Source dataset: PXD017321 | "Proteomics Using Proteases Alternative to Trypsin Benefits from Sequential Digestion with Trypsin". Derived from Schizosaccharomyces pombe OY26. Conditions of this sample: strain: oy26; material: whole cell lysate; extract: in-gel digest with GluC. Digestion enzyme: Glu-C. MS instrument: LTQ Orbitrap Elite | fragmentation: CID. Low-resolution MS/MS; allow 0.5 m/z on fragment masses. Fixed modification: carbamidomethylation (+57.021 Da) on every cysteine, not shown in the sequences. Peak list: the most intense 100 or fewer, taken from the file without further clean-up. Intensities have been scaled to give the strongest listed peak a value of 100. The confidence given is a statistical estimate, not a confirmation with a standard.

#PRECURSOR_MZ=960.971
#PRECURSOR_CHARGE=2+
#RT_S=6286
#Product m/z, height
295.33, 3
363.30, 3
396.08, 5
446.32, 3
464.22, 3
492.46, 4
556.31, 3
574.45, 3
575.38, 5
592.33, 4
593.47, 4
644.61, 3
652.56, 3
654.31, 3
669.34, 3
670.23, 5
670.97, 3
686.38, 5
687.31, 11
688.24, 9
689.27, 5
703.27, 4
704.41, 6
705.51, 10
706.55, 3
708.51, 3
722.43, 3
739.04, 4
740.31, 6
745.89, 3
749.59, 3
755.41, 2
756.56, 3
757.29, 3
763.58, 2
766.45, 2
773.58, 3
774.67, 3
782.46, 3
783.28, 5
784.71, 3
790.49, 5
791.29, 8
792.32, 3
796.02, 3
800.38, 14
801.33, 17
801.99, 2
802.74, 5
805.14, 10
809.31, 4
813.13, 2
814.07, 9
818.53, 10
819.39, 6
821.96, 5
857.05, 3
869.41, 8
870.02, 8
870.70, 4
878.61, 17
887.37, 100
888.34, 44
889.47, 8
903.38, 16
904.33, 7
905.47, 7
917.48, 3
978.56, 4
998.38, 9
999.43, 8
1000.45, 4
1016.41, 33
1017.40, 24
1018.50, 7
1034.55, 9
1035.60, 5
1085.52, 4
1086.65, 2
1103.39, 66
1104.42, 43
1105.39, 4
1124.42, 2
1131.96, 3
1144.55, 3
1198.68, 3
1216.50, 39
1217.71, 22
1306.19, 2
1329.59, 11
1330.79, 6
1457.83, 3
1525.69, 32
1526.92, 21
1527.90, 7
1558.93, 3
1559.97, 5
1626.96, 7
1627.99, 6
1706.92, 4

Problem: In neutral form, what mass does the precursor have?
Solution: That works out to 1919.927 Da: (m/z − 1.00728) × 2.

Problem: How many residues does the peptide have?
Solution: 17 residues.

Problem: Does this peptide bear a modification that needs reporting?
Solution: No, none.

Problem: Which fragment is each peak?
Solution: 396.08: y3, 464.22: b4, 592.33: b5, 687.31: b6-H2O, 703.27: y6, 800.38: b7-H2O, 801.33: b7-NH3, 814.07: b15(2+), 818.53: b7, 819.39: b7 iso1, 869.41: y8-H2O, 878.61: b16-H2O(2+), 887.37: y8, 888.34: y8 iso1, 905.47: b8, 998.38: y9-H2O, 1016.41: y9, 1034.55: b9, 1035.60: b9 iso1, 1085.52: y10-H2O, 1086.65: y10-H2O iso1, 1103.39: y10, 1104.42: y10 iso1, 1216.50: y11, 1329.59: y12, 1330.79: y12 iso1, 1525.69: b14

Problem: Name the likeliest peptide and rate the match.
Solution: NTFTQIISEPSHGITFE, probability 99%

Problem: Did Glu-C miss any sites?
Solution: There are none.

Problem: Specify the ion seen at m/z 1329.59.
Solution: The peak at m/z 1329.59 comes from y12, that is, the last 12 residues (IISEPSHGITFE), charge 1+.